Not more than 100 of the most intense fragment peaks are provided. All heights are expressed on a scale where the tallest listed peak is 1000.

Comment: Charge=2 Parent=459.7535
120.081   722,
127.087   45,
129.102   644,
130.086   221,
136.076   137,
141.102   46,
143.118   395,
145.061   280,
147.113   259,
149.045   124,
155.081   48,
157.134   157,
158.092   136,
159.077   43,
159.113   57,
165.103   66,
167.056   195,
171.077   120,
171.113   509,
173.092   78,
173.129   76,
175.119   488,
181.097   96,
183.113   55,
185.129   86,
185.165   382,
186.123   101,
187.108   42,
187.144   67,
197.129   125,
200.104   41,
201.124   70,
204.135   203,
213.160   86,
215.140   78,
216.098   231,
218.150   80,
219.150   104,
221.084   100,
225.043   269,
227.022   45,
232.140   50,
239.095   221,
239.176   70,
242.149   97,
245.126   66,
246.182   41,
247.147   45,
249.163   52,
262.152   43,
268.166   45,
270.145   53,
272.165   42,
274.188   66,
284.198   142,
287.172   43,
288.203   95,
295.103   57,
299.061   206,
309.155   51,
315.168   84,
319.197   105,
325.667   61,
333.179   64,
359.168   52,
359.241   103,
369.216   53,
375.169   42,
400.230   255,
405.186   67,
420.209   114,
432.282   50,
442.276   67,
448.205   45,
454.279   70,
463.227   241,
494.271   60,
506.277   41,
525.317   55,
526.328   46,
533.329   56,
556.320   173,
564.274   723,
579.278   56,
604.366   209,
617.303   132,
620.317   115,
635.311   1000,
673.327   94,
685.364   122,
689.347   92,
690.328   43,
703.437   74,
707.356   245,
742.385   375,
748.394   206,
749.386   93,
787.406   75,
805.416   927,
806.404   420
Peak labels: {"y1 +R": 175.119, "y2 +S": 262.152, "y4 +SN": 463.227, "y5 +T": 564.274, "y6 +A": 635.311, "y7 +L": 748.394, "y8 +G": 805.416, "b2 +IG": 171.113, "b3 +L": 284.198, "y1-NH3": 158.092, "y2-NH3": 245.126, "y3-NH3": 359.168, "y6-H2O": 617.303, "y6-H2O++": 309.155, "y8-H2O": 787.406, "a2": 143.118, "internal GLA": 242.149}
First choice: IGLATSNSR 99%
Calculated monoisotopic mass: 917.4930 Da
Precursor error: -0.6 ppm
Cleavages seen: 7 of 8
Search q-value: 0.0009
Order taken from the database: S6-N7

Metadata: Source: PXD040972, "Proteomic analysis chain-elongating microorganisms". Sample details: organism: Clostridium kluyveri-dominated enrichment culture; material: cell pellet; medium: mineral medium. Peptides were produced with trypsin as the protease. Instrument: Q Exactive (fragmentation by HCD).